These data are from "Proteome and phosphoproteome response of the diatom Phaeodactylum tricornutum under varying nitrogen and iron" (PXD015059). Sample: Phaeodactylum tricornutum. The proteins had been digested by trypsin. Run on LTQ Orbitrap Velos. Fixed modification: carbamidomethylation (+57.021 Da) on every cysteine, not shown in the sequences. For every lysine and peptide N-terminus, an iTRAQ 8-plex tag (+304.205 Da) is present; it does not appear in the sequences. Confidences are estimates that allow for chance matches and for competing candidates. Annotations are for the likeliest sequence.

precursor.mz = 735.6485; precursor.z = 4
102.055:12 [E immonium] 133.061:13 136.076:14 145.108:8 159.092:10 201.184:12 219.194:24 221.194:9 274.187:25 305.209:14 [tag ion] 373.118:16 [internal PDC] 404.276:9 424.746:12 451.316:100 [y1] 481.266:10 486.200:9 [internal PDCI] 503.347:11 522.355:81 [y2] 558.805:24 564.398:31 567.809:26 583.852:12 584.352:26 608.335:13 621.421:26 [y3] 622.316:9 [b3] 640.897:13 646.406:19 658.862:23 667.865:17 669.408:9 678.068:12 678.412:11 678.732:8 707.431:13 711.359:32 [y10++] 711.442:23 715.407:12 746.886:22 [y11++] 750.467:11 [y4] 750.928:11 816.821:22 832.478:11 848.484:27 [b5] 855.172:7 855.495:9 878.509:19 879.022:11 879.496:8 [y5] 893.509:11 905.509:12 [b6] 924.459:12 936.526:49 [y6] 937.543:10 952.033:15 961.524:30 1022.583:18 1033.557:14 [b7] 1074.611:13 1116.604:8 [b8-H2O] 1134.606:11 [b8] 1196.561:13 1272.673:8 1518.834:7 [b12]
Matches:
1. MGELLGQTVTLAPDCIGEEVAK (prob. 99%)
PTMs: only the fixed ones
Molecular formula: C113[13C]14H215N31[15N]2O41S2
Theoretical neutral mass: 2938.5605 Da
Explained intensity: 41%
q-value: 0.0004
Taxon: Phaeodactylum tricornutum
Order not shown by the fragments: M1-E3, V9-L11, P13-I16